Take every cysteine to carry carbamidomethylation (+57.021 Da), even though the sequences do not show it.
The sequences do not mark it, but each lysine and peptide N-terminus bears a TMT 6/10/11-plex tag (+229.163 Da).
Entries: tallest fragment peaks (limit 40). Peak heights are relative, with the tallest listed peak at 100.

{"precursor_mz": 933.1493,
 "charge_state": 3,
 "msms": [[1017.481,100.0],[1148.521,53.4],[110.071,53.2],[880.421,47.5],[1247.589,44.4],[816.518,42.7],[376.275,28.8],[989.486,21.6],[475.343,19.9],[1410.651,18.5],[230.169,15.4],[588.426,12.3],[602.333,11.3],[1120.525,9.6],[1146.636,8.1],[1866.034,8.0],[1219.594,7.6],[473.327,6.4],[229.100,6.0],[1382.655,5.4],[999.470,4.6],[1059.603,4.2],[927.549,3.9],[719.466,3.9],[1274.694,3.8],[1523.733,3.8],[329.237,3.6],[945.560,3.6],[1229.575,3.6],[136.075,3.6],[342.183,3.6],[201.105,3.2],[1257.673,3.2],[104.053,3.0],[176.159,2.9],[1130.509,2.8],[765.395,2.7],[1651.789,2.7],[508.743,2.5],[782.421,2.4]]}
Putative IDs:
#1 VTGDYDHMVYLQSNEPMIVK | confident
Mods: only the fixed ones; Formula: C119[13C]8H199N27[15N]2O37S2; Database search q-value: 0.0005; Source protein: Uncharacterized protein (NEMVEDRAFT_v1g370, A7SXE4); Location: 196-215; Protein's organism: Nematostella vectensis; Neutral mass: 2796.426 Da
Matched peaks:
immonium M: 104.05
immonium H: 110.07
immonium Y: 136.08
PM-28 internal: 201.11
PM internal: 229.10
tag ion: 230.17
b1: 329.24
PMI internal: 342.18
y1: 376.28
y2: 475.34
y3: 588.43
b4: 602.33
y4: 719.47
b5: 765.40
y5: 816.52
b6: 880.42
y6-18: 927.55
y6: 945.56
a7: 989.49
b7-18: 999.47
b7: 1017.48
y7: 1059.60
a8: 1120.53
b8-18: 1130.51
y8: 1146.64
b8: 1148.52
a9: 1219.59
b9-18: 1229.58
b9: 1247.59
y9-17: 1257.67
y9: 1274.69
a10: 1382.66
b10: 1410.65
b11: 1523.73
b12: 1651.79

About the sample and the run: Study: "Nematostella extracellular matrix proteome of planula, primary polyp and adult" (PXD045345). The sample was obtained from Nematostella vectensis. Experimental condition: material: decellularized mesoglea (extracellular matrix). The digest was prepared with trypsin. MS instrument: Q Exactive.